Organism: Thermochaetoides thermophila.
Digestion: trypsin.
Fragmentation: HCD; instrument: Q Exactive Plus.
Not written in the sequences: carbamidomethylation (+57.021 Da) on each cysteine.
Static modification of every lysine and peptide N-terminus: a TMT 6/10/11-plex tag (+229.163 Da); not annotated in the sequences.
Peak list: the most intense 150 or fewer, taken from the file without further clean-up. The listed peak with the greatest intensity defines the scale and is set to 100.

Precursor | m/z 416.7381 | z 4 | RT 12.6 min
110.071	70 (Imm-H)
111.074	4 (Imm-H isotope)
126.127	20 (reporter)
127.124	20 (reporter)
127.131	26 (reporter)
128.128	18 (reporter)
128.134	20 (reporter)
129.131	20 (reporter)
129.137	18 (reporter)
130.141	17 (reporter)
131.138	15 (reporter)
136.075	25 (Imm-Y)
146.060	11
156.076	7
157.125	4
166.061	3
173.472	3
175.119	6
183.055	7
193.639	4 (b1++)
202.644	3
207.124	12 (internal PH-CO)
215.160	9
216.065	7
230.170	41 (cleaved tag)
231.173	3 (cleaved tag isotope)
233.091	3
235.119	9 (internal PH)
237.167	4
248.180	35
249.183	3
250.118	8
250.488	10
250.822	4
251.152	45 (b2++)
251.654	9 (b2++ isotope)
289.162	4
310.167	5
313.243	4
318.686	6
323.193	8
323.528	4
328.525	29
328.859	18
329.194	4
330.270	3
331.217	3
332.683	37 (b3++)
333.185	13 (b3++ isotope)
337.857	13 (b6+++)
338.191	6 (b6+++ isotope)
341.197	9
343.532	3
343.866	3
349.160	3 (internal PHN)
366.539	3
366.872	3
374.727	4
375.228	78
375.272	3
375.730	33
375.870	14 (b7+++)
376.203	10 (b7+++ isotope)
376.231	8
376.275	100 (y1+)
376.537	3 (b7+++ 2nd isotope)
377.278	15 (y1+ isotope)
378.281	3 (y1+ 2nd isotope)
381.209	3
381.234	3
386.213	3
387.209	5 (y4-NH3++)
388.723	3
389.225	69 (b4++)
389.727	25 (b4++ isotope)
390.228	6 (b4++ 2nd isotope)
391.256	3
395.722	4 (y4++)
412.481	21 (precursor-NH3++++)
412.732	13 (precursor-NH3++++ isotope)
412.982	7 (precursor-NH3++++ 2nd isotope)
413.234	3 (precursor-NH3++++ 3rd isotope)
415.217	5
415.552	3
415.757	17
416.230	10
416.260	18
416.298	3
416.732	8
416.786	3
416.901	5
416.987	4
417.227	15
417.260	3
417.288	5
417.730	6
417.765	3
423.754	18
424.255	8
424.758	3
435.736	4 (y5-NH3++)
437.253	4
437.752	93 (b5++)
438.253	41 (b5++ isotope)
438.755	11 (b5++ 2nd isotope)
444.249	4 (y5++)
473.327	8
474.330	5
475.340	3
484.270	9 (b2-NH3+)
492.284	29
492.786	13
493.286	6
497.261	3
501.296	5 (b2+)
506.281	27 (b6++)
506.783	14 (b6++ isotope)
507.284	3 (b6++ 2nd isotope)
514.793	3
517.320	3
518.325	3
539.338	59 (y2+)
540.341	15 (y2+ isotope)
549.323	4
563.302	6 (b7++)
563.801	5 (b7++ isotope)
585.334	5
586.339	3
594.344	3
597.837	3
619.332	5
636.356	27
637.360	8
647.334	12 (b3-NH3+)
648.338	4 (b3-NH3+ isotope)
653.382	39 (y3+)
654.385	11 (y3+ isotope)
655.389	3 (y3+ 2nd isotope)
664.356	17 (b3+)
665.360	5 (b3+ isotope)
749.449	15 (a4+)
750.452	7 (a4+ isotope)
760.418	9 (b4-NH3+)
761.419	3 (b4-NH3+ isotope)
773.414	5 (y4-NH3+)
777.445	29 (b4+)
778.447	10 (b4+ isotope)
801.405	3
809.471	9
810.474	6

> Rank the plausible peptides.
{"RDYIPHNYK": "99%"}

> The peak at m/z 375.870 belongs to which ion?
The ion b7+++ accounts for m/z 375.870: the first 7 residues (RDYIPHN), charge 3+.

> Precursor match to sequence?
By calculation the m/z is 416.7385, which means an error of -0.9 ppm.

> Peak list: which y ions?
y1, y2, y3, y4 and y5.

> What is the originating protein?
Ubiquitin-conjugating enzyme E2 2 (CTHT_0068810, G0SH59, Chaetomium thermophilum), residues 157 to 165.